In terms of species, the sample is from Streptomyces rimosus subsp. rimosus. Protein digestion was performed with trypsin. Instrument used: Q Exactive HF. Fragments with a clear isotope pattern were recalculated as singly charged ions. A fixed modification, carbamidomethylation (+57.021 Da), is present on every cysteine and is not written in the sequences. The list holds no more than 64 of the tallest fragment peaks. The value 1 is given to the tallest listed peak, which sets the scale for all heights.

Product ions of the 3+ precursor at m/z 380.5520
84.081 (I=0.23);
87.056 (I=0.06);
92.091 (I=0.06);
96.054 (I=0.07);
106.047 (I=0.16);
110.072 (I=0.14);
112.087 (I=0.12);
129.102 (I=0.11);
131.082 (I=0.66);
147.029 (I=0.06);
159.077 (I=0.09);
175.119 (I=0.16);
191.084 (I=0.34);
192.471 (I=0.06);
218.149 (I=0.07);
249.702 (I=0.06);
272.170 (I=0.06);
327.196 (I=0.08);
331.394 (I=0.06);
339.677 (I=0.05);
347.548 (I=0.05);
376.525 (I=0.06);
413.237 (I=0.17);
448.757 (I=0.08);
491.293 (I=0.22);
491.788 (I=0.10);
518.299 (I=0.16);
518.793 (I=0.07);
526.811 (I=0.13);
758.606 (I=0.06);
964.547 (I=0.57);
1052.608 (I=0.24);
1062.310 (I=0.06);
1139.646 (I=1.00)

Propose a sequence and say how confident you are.
SAATRPAGRPR (99%)

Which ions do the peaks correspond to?
* 175.12 = y1
* 272.17 = y2
* 327.20 = y6++
* 491.29 = y9++
* 1052.61 = y10
* 526.81 = y10++
* 159.08 = b2
* 964.55 = y9-NH3
* 518.30 = y10-NH3++
* 131.08 = a2
* 1139.65 = precursor
* 112.09 = immonium R-NH3

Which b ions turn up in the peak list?
b2.